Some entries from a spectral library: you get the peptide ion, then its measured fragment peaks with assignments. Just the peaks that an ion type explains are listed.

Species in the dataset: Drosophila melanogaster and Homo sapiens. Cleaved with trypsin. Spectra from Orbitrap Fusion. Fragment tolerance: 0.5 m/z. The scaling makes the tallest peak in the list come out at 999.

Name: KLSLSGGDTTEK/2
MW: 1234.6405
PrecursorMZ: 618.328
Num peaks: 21
129.06 999 y1-H2O
147.05 194 y1
225.12 67 b2-NH3
242.17 122 b2
258.06 58 y2-H2O
377.12 62 y3
414.34 236 a4
442.20 70 b4
478.19 175 y4
609.04 134 prec-H2O^2
626.20 56 b7-NH3
707.30 143 y7
708.22 60 y7 isotope
758.31 63 b8
794.18 298 y8
795.19 104 y8 isotope
907.30 139 y9
994.29 545 y10
995.28 239 y10 isotope
1107.37 256 y11
1108.39 111 y11 isotope
How sure: secure

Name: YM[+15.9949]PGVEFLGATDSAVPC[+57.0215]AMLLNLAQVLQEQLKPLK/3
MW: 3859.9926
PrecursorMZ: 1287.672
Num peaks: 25
129.06 53 y1-H2O
136.08 90 Y immonium
146.96 52 y1
311.01 300 b2
357.17 342 y3
465.15 52 b4
485.17 183 y4
486.06 59 y4 isotope
536.18 57 a5
564.14 83 b5
598.27 68 y5
693.12 71 b6
726.27 69 y6
840.15 56 b7
953.24 75 b8
983.39 68 y8
984.46 50 y8 isotope
1081.27 57 b10
1096.51 143 y9
1097.50 92 y9 isotope
1145.63 103 y20-NH3^2 or y20-H2O^2
1154.20 483 y20^2
1184.70 999 y33^3
1282.71 73 y23^2
1455.16 106 y27^2
How sure: secure